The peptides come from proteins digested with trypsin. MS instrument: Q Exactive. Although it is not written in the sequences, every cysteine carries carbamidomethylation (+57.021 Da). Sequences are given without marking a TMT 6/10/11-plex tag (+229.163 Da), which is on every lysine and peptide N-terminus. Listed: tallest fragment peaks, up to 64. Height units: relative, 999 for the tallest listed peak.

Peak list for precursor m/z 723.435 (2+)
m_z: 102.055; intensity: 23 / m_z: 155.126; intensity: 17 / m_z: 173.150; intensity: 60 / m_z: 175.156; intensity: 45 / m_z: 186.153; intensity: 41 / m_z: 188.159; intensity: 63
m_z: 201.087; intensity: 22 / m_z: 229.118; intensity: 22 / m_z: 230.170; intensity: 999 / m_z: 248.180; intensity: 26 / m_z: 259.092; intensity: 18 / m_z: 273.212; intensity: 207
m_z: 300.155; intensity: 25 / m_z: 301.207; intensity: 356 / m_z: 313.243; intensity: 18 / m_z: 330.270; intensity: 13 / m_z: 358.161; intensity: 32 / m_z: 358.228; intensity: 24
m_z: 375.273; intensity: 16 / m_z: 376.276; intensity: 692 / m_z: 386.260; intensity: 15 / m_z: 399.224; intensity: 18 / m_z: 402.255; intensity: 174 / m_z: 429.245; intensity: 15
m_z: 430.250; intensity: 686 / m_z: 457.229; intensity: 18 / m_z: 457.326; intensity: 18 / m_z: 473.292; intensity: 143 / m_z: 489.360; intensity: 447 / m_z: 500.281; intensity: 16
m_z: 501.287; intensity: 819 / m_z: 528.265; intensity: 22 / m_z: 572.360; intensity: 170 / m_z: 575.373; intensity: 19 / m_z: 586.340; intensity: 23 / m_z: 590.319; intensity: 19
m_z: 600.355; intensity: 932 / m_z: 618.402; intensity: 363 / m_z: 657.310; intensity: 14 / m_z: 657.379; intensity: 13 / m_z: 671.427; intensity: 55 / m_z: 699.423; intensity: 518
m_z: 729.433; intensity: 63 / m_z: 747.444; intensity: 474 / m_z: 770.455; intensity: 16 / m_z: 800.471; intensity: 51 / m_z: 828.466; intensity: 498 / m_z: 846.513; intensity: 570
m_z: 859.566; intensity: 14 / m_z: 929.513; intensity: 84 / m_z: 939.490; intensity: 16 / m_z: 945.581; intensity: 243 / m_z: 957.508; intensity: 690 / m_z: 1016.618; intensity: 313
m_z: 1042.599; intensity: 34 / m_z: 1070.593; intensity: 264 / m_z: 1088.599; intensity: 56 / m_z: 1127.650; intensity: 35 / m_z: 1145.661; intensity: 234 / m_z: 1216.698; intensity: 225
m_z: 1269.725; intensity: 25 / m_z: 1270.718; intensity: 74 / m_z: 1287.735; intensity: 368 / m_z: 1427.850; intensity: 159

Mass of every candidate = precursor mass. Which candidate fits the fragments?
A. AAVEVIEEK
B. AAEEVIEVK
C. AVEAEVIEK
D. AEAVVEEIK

D, i.e. AEAVVEEIK. Matched fragment ions of the b and y series: 8 for A, 7 for B, 8 for C and 17 for D.

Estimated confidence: 99%
Peak assignments: 230.170 cleaved tag | 600.355 b4 | 501.287 b3 | 376.276 y1 | 957.508 b7 | 430.250 b2 | 846.513 y5 | 699.423 b5 | 828.466 b6 | 747.444 y4 | 489.360 y2 | 618.402 y3 | 301.207 b1 | 1016.618 y7 | 1070.593 b8 | 945.581 y6 | 1145.661 y8 | 273.212 a1 | 402.255 a2 | 572.360 a4 | 473.292 y6 2+ | 929.513 a7 | 729.433 y4-H2O | 671.427 a5 | 800.471 a6 | 1127.650 y8-H2O | 1042.599 a8 | 358.161 int VEE | 300.155 int EAV | 102.055 imm(E) | 201.087 int EA | 229.118 int VE | 457.229 int VVEE | 399.224 int EAVV | 259.092 int EE | 939.490 b7-H2O